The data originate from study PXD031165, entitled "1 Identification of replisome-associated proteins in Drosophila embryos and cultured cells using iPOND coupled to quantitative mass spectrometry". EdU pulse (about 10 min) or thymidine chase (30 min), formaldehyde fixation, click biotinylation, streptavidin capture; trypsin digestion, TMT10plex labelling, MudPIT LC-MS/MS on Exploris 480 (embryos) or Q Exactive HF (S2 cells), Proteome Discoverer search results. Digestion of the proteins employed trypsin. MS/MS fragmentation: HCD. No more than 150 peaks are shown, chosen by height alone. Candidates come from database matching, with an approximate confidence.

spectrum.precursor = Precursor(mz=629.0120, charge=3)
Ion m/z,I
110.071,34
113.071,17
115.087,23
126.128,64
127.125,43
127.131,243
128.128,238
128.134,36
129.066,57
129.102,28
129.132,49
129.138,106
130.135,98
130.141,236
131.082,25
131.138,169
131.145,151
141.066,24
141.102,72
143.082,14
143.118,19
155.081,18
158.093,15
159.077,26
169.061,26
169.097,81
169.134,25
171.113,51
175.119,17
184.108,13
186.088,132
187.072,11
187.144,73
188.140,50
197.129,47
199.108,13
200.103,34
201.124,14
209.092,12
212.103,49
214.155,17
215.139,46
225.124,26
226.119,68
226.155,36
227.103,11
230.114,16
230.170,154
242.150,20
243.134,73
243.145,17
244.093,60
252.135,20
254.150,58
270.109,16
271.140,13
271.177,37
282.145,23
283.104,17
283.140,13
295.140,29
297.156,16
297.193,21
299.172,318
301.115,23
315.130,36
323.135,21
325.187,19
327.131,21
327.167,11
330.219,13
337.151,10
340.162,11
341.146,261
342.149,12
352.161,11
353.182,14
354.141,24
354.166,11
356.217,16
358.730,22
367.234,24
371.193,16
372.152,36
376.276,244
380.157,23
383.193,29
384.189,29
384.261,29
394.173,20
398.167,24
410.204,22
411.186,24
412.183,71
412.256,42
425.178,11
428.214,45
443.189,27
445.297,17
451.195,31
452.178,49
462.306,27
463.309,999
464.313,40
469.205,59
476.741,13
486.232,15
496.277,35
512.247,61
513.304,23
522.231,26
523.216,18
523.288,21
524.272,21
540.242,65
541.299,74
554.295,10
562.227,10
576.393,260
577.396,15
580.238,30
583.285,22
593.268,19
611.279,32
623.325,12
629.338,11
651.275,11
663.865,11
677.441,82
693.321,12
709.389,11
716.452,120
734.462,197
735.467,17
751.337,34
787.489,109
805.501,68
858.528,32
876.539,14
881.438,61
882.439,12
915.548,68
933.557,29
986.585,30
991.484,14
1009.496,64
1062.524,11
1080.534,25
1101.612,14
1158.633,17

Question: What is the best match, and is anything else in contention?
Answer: LGQLEPAGDAGAAGTISK(+229.16) - very high, 99%

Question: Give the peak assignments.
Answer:
AA-28 internal 115.087
tag reporter 126.128
tag reporter 127.125
tag reporter 127.131
tag reporter 128.128
tag reporter 128.134
AG internal 129.066
tag reporter 129.132
tag reporter 129.138
tag reporter 130.135
tag reporter 130.141
GT-28 internal 131.082
tag reporter 131.138
tag reporter 131.145
GT-18 internal 141.066
PA-28 internal 141.102
AA internal 143.082
a2 143.118
GQ-28 internal 158.093
GT internal 159.077
PA internal 169.097
b2 171.113
GQ internal 186.088
DA internal 187.072
TI-28 internal 187.144
TI-18 internal 197.129
EP-28 internal 199.108
AGA internal 200.103
IS internal 201.124
EP-18 internal 209.092
AGT-18 internal 212.103
QL-28 internal 214.155
TI internal 215.139
LE-18 internal 225.124
PAG internal 226.119
EP internal 227.103
AGT internal 230.114
whole tag 230.170
QL internal 242.150
LE internal 243.134
AGD internal 244.093
AGAA internal 271.140
a3 271.177
b3-17 282.145
b3 299.172
GDAG internal 301.115
AGDA internal 315.130
y4-18^2 330.219
PAGD internal 341.146
PAGD internal 13C 342.149
QLE-18 internal 353.182
y5-18^2 358.730
QLE internal 371.193
y1 376.276
a4 384.261
PAGDA internal 412.183
b4 412.256
GQLE internal 428.214
y2-18 445.297
y2 463.309
y2 13C 464.313
PAGDAG internal 469.205
a5 513.304
b5-18 523.288
b5-17 524.272
b5 541.299
y3 576.393
y3 13C 577.396
y13-18^2 663.865
y4 677.441
b7 709.389
y5-18 716.452
y5 734.462
y5 13C 735.467
y6-18 787.489
y6 805.501
y7-18 858.528
y7 876.539
b9 881.438
b9 13C 882.439
y8-18 915.548
y8 933.557
y9-18 986.585
b11-18 991.484
b11 1009.496
b12-18 1062.524
b12 1080.534
y10-18 1101.612
y11-18 1158.633

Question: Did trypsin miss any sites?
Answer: Zero missed sites.

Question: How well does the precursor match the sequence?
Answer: Error in ppm: -0.7 (calculated m/z 629.0125).